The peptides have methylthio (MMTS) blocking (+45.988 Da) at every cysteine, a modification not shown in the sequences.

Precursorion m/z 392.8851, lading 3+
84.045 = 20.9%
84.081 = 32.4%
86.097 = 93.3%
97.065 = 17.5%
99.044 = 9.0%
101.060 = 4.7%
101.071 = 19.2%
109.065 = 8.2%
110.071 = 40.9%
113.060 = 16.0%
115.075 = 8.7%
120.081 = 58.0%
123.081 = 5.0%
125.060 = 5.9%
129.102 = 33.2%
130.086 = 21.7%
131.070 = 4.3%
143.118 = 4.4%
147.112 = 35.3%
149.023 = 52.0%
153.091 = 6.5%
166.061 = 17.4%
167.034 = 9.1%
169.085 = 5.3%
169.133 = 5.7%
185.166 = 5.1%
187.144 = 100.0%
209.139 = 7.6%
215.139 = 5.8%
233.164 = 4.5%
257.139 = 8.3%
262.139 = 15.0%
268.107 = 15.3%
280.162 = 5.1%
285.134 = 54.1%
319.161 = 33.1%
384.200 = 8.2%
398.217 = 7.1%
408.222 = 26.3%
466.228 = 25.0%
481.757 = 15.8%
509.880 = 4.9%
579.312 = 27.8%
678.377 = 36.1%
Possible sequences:
* TLFHVLFGDK, 99%
Modifications: none
Mass error: -0.4 ppm
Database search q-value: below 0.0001
Source protein: Membrane-anchored lipid-binding protein LAM1 (LAM1, P38851)
Position in protein: 788-797
Precursor neutral mass: 1175.633 Da
Assignments:
  84.08 immonium K-NH3
  86.10 immonium L/I
  110.07 immonium H
  120.08 immonium F
  129.10 y1-H2O
  130.09 y1-NH3
  147.11 y1
  187.14 a2
  215.14 b2
  257.14 internal FH-CO
  262.14 y2
  285.13 internal FH
  319.16 y3
  384.20 internal FHV
  398.22 internal LFH
  408.22 y7 2+
  466.23 y4
  481.76 y8 2+
  579.31 y5
  678.38 y6

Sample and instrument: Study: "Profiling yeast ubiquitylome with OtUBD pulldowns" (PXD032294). Material from Saccharomyces cerevisiae was analysed. Conditions of this sample: material: whole cell lysate, affinity pulldown eluate; medium: YPD; time: mid-exponential phase. Protein digestion was performed with trypsin. Mass spectrometer: Q Exactive.